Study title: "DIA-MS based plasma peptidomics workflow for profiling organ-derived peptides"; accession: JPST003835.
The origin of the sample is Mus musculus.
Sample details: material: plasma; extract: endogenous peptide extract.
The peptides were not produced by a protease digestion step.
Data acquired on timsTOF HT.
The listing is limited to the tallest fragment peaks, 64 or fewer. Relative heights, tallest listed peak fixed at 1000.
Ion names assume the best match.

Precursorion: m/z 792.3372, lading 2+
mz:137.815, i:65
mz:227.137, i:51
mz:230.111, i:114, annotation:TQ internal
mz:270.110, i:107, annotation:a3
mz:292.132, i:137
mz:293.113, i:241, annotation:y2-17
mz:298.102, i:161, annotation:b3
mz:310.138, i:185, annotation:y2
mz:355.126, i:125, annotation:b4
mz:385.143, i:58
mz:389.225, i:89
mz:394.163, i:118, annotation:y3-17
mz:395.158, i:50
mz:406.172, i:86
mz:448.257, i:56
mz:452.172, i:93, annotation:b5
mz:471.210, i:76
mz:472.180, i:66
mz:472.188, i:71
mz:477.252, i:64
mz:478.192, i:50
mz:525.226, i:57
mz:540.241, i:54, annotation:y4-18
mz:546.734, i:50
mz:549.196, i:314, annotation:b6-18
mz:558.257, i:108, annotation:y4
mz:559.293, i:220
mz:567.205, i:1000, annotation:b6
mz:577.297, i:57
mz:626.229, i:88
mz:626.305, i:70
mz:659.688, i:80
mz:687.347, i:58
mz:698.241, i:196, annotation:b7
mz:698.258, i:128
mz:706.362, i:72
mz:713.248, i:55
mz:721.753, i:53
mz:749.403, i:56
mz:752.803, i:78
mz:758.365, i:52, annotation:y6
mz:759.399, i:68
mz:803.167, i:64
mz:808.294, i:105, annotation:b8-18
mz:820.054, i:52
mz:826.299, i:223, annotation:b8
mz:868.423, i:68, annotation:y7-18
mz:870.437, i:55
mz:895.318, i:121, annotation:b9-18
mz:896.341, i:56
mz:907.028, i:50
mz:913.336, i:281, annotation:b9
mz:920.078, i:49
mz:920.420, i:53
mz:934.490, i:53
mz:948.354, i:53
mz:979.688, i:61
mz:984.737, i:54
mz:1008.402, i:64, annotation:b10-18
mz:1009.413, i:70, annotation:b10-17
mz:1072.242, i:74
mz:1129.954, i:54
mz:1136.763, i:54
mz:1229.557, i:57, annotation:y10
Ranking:
1. (-17.03)-QADGPDMQSLFTQY - 99%
Calculated mass: 1582.6610 Da
Mass error: -0.7 ppm
Protein: Apolipoprotein A-II (Apoa2, P09813)
Taxon: Mus musculus